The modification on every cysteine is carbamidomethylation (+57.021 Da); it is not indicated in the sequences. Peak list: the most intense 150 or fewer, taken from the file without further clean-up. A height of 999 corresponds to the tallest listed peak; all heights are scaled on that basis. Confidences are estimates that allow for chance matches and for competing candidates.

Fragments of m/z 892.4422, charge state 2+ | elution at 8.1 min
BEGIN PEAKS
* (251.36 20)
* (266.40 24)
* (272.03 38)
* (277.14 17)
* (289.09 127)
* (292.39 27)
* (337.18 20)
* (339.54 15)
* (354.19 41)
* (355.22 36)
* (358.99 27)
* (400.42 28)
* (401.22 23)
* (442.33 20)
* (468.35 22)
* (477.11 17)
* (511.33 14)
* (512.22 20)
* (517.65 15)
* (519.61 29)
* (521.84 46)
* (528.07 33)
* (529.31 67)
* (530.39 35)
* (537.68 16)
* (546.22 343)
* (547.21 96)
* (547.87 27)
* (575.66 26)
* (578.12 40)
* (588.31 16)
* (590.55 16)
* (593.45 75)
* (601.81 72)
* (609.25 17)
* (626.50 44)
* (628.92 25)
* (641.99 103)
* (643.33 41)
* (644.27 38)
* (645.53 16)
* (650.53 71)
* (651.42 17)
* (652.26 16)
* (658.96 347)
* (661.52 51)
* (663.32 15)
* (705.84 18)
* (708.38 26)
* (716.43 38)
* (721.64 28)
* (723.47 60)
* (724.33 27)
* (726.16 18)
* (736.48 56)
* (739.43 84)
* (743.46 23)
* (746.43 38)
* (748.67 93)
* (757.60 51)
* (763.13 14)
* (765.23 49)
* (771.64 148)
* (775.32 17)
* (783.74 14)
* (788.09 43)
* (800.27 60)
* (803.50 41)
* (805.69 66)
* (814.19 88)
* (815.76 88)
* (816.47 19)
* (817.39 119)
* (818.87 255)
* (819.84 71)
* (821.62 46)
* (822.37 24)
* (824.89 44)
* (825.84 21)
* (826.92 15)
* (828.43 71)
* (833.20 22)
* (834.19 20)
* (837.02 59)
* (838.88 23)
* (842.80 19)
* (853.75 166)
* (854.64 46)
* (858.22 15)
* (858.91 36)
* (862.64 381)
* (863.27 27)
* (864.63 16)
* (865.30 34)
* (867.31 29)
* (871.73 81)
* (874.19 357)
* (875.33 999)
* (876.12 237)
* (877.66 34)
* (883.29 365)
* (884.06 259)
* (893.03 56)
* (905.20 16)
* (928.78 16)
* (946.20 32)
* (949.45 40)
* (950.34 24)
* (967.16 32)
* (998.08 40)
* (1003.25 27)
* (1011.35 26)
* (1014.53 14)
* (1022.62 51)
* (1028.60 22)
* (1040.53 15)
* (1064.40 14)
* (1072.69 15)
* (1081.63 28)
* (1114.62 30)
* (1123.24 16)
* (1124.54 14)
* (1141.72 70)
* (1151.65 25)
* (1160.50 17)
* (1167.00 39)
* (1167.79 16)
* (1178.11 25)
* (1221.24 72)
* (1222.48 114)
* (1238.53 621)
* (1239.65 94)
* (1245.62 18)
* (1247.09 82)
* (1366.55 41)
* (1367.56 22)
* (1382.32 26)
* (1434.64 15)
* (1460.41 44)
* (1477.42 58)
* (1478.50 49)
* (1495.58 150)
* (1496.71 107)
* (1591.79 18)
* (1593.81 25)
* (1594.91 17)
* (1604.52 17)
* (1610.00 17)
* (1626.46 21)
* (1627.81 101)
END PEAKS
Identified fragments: b10 1238.53, p-18^2+ 883.29, y10^2+ 658.96, y4 546.22, b12 1495.58, y2 289.09, y6 817.39, b12 13C 1496.71, y4 13C 547.21, b10 13C 1239.65, b12-18^2+ 739.43, y9^2+ 601.81, y5-18 643.33, b11 1366.55, b8-18 949.45, y2-17 272.03, b11 13C 1367.56
Interpretation: (pyro)-QLNENKQERDKENR 99%
PTMs: cyclisation to pyroglutamate on the N-terminus; Molecular formula: C71H118N26O28; Precursor error: +5.0 ppm; Explained intensity: 27%; Backbone bonds with an ion: 6 of 13; Protein match: Splicing factor U2AF 65 kDa subunit (U2AF2, P26368); Position in protein: 10-23

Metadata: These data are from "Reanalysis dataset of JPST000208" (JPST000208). The sample was taken from Homo sapiens. Recorded for this sample: material: cultured cells; health: colorectal cancer; mixed cell lines: SW480 (non-metastatic) and SW620 (metastatic). Digestion of the proteins employed trypsin. The experiment used LTQ Orbitrap Velos as its mass spectrometer. Expect fragment mass errors of up to 0.5 m/z.